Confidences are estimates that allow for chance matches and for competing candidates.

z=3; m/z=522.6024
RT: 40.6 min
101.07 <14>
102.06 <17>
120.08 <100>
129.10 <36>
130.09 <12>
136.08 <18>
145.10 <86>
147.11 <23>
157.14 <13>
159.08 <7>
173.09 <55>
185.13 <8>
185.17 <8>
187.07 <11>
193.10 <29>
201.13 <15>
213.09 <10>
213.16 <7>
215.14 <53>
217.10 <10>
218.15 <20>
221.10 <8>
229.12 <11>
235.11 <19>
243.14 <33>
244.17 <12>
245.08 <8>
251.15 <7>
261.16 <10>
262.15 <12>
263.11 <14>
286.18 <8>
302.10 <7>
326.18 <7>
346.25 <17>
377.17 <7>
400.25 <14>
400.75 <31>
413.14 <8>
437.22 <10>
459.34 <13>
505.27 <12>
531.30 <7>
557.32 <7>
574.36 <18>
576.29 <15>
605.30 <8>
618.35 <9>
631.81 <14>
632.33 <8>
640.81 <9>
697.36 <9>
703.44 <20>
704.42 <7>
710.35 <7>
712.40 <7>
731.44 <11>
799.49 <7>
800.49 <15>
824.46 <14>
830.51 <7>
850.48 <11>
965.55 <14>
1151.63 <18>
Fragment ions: {"imm. F": 120.08, "a2": 145.10, "b2": 173.09, "int LE-CO": 215.14, "y1-H2O": 129.10, "int LE": 243.14, "y1": 147.11, "y2": 218.15, "y5": 574.36, "imm. E": 102.06, "y3": 346.25, "y2-NH3": 201.13, "y10(2+)": 576.29, "y11-H2O(2+)": 631.81, "y4": 459.34, "int AL-CO": 157.14, "y1-NH3": 130.09, "y7": 850.48, "int DI": 229.12, "int EG": 187.07, "y12(2+)": 697.36, "y11(2+)": 640.81, "int AL": 185.13, "b3": 286.18, "int ED": 245.08, "int GED": 302.10, "b13(2+)": 710.35, "int EG-CO": 159.08}
Ranked matches: {"TALEGEDFEDIKAK": 0.99}
Calculated mass: 1564.7621 Da | Mass error: +14.9 ppm | Bond coverage: 9 of 13 | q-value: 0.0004 | Protein: Chaperone protein DnaK (dnaK, A0A1D2KP24) | Residues: 544-557 | Residues the ladder does not order: T1-A2, G5-D7, F8-E9
Probable second peptide in the scan: FDENAC(+57.02)VIIKDDK/3 at m/z 522.93, with b2 263.11, y3 377.17, y5 618.35, y6 731.44, y7 830.51

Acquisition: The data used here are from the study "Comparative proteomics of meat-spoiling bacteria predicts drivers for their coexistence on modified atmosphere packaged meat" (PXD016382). Recorded for this sample: material: bacterial cells; medium: meat simulation medium; time: exponential growth phase. Digestion: trypsin. Instrument = Q Exactive HF-X; fragmentation = HCD.